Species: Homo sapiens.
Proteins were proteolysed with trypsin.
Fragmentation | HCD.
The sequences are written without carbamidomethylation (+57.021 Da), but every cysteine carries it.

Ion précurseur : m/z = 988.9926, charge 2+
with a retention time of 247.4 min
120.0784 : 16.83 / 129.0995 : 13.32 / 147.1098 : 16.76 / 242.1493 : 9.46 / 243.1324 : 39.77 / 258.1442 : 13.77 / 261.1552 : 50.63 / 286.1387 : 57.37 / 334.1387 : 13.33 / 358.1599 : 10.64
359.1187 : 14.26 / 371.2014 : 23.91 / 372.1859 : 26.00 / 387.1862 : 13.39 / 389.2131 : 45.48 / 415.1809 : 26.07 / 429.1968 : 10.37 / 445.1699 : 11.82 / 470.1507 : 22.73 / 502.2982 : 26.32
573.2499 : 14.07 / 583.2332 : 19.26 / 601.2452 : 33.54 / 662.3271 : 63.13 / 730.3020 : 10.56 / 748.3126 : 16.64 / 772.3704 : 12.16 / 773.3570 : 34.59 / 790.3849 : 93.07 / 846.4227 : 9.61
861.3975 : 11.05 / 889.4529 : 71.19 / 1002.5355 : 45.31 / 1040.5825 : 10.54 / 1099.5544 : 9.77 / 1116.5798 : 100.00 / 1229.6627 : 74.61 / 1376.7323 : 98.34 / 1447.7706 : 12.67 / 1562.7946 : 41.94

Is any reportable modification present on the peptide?
The answer is yes: deamidation on N5.

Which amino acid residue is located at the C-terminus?
Lysine (K)

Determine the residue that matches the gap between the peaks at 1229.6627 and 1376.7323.
With a residue mass of 147.0684, phenylalanine (F) matches the gap of 147.0696.

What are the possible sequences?
GDLEN(+0.98)AFLNLVQCIQNK 0.99

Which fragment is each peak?
- imm(F), 120.0784
- internal IQ, 242.1493
- internal LE, 243.1324
- a3, 258.1442
- y2, 261.1552
- b3, 286.1387
- internal N(+0.98)AF, 334.1387
- internal DLE, 358.1599
- y3-H2O, 371.2014
- y3-NH3, 372.1859
- a4, 387.1862
- y3, 389.2131
- b4, 415.1809
- internal LEN(+0.98)A, 429.1968
- y4, 502.2982
- a6, 573.2499
- b6-H2O, 583.2332
- b6, 601.2452
- y5, 662.3271
- b7-H2O, 730.3020
- b7, 748.3126
- y6-NH3, 773.3570
- y6, 790.3849
- y14²⁺, 846.4227
- b8, 861.3975
- y7, 889.4529
- y8, 1002.5355
- y9-NH3, 1099.5544
- y9, 1116.5798
- y10, 1229.6627
- y11, 1376.7323
- y12, 1447.7706
- y13, 1562.7946